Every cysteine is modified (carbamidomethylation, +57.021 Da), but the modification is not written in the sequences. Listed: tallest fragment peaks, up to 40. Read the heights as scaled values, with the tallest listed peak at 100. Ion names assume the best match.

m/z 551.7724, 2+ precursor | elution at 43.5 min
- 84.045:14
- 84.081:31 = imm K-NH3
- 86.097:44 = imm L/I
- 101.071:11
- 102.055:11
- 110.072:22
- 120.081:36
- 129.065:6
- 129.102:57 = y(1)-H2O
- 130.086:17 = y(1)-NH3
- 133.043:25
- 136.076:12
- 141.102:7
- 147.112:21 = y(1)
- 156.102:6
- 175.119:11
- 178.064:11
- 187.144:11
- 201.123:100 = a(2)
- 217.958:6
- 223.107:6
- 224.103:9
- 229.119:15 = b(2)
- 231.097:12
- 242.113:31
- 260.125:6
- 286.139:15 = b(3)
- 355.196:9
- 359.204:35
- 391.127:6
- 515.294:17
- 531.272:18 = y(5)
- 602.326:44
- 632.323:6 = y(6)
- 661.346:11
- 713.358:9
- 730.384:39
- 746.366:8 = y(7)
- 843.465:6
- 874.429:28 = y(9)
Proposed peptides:
#1 DIGANTPDATK | high
Elemental formula: C45H75N13O19 | Cleavages seen: 6 of 10 | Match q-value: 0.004 | Precursor neutral mass: 1101.530 Da

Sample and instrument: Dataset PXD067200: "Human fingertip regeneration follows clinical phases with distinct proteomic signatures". Origin (species): Homo sapiens. Recorded for this sample: material: wound fluid; clinical group: fingertip amputation wound; treatment: silicone finger cap. Protein cleavage by trypsin. Run on Q Exactive HF.